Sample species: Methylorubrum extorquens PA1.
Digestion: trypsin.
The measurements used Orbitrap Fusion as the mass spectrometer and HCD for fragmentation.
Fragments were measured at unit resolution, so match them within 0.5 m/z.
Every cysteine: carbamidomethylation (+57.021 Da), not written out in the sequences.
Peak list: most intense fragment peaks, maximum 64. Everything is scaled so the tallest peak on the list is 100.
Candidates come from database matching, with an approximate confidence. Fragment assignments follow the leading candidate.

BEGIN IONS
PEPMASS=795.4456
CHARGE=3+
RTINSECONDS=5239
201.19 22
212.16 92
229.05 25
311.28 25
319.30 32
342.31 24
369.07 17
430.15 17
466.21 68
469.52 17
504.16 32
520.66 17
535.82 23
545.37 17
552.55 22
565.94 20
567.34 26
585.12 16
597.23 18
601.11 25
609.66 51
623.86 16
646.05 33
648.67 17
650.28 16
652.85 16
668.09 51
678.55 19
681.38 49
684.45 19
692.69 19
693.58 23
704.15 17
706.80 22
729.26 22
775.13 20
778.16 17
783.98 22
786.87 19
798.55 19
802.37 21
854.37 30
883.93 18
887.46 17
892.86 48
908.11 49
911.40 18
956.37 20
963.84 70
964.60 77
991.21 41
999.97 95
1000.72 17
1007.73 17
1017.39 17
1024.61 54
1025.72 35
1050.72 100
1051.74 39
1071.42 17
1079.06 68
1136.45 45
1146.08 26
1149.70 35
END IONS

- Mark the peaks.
  y3: 319.30
y4: 466.21
y6: 678.55
y8: 892.86
y9: 963.84
y10: 1050.72
y11: 1149.70
y13(2+): 681.38
y19(2+): 999.97
y21(2+): 1079.06
y22(2+): 1136.45
b2: 229.05
b10: 1024.61
b13(2+): 668.09
b17(2+): 854.37
b10-NH3: 1007.73
b11-H2O(2+): 552.55
b12-H2O(2+): 609.66
a8: 798.55
a2 or y2-NH3: 201.19
b10 M+1: 1025.72
y10 M+1: 1051.74

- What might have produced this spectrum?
  LDGTAIRVPTPNVSAVDLVFTAK, probability 99%

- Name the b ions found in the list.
  b2, b10, b13 and b17.

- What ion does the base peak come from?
  m/z 1050.72 is identified as y10, representing the last 10 residues (SAVDLVFTAK), charge 1+.

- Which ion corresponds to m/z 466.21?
  The signal at m/z 466.21 is annotated y4: the last 4 residues (FTAK), charge 1+.

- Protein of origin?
  Glyceraldehyde-3-phosphate dehydrogenase (gapA, A0A1P8QU99), residues 228 to 250 (shared; other genes: 1).